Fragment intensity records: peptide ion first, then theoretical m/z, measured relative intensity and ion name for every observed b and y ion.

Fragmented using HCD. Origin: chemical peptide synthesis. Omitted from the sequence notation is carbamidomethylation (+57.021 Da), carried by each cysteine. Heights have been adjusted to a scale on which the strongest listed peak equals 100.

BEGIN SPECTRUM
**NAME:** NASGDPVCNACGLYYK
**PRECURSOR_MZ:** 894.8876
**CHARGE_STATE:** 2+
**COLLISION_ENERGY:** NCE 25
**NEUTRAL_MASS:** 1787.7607
peak 147.113 8 [y1]
peak 186.087 44 [b2]
peak 273.119 9 [b3]
peak 310.176 21 [y2]
peak 330.141 3 [b4]
peak 445.168 47 [b5]
peak 473.239 27 [y3]
peak 542.221 2 [b6]
peak 586.324 3 [y4]
peak 641.289 16 [b7]
peak 643.345 13 [y5]
peak 672.807 84 [y11^2]
peak 730.321 8 [y12^2]
peak 758.832 7 [y13^2]
peak 801.320 6 [b8]
peak 802.348 30 [y14^2]
peak 803.376 16 [y6]
peak 837.866 10 [y15^2]
peak 874.413 11 [y7]
peak 915.362 3 [b9]
peak 986.400 5 [b10]
peak 988.456 19 [y8]
peak 1146.430 3 [b11]
peak 1148.486 48 [y9]
peak 1203.452 1 [b12]
peak 1247.555 8 [y10]
peak 1316.536 7 [b13]
peak 1344.608 100 [y11]
peak 1459.634 10 [y12]
peak 1479.599 4 [b14]
peak 1516.656 18 [y13]
peak 1603.688 11 [y14]
peak 1642.662 2 [b15]
END SPECTRUM

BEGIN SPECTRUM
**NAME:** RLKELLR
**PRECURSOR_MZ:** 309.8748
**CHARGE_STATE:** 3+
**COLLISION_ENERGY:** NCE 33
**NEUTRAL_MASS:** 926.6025
peak 175.119 95 [y1]
peak 201.147 2 [y3^2]
peak 264.169 15 [b4^2]
peak 270.192 100 [b2]
peak 288.203 77 [y2]
peak 398.287 37 [b3]
peak 401.287 68 [y3]
peak 527.330 10 [b4]
peak 530.330 37 [y4]
peak 658.425 3 [y5]
END SPECTRUM

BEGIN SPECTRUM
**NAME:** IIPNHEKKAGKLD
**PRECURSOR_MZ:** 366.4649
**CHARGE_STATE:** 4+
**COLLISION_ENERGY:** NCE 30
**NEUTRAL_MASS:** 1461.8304
peak 134.045 18 [y1]
peak 227.175 13 [b2]
peak 247.129 12 [y2]
peak 316.192 9 [y6^2]
peak 342.529 2 [y9^3]
peak 375.224 8 [y3]
peak 380.240 13 [y7^2]
peak 380.544 2 [y10^3]
peak 412.895 100 [y11^3]
peak 416.737 10 [b7^2]
peak 432.245 14 [y4]
peak 438.271 4 [b4]
peak 444.761 3 [y8^2]
peak 450.589 3 [y12^3]
peak 503.282 31 [y5]
peak 513.291 37 [y9^2]
peak 570.312 45 [y10^2]
peak 618.838 27 [y11^2]
peak 631.377 17 [y6]
peak 759.472 8 [y7]
peak 888.515 8 [y8]
peak 1025.574 3 [y9]
END SPECTRUM